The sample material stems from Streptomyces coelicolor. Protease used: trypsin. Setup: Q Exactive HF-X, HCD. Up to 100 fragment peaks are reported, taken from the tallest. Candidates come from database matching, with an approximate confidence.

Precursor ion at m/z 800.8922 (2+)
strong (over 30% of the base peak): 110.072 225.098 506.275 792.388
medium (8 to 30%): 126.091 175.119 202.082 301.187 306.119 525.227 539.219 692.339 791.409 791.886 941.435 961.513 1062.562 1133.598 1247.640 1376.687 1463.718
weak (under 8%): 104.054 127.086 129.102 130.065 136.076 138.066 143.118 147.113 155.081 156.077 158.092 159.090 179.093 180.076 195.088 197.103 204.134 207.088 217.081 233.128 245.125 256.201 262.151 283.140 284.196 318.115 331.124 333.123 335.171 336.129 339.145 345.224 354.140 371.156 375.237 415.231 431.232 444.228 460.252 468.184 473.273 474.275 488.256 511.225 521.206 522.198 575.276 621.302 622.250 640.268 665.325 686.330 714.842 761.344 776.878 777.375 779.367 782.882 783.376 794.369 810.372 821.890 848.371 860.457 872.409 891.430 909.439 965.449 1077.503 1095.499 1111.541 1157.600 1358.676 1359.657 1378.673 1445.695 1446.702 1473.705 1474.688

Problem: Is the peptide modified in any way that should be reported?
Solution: Yes, as follows: acetylation on K7.

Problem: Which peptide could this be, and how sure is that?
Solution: HSENATK(+42.01)VADMLSR
Confidence: 99%

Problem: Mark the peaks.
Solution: 104.05 is M immonium, 110.07 is H immonium, 126.09 is K(ac)-NH3 immonium, 143.12 is K(ac) immonium, 158.09 is y1-NH3, 175.12 is y1, 197.10 is a2, 207.09 is b2-H2O, 217.08 is int(SE), 225.10 is b2, 245.13 is y2-NH3, 262.15 is y2, 331.12 is int(SEN), 336.13 is b3-H2O, 354.14 is b3, 375.24 is y3, 468.18 is b4, 506.28 is y4, 511.23 is a5, 521.21 is b5-H2O, 522.20 is b5-NH3, 539.22 is b5, 621.30 is y5, 640.27 is b6, 692.34 is y6, 791.41 is y7, 791.89 is precursor-H2O²⁺, 792.39 is precursor-H2O²⁺ isotope, 810.37 is b7, 891.43 is b8-H2O, 909.44 is b8, 961.51 is y8, 1062.56 is y9, 1077.50 is b10-H2O, 1095.50 is b10, 1133.60 is y10, 1247.64 is y11, 1358.68 is y12-H2O, 1359.66 is y12-NH3, 1376.69 is y12, 1445.70 is y13-H2O, 1446.70 is y13-H2O isotope, 1463.72 is y13